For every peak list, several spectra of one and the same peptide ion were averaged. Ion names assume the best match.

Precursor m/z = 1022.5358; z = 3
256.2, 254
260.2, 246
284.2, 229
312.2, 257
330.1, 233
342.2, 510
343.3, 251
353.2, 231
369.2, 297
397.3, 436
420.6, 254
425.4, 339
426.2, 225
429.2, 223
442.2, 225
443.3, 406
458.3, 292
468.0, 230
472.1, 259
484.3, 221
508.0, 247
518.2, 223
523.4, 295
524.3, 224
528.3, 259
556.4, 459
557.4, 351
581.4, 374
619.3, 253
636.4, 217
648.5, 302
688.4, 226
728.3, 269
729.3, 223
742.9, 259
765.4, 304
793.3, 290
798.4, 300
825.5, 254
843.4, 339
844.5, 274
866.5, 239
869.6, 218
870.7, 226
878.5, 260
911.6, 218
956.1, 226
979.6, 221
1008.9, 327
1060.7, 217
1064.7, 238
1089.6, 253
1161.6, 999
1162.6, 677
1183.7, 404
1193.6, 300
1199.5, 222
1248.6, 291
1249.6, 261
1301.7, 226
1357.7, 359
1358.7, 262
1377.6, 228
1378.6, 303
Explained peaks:
y2	260.2
b3	342.2
b4	443.3
y4	458.3
b5	556.4
b16^2+ or b7	798.4
b8	869.6
y9	911.6
b10-H2O	979.6
b12	1183.7
y13	1357.7
y13 isotope	1358.7
Likeliest peptide: IIDTLIEAGADALELGIPFSDPLADGPTIQ
Estimated probability: 90%
Modified residues: none; Elemental formula: C138H221N31O47; Cleavages seen: 9 of 29; Protein match: Tryptophan synthase alpha chain (trpA, P0A877); Residues: 36-65

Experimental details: The origin of the sample is Escherichia coli. The fragments were produced by HCD. Expect fragment mass errors of up to 0.5 m/z.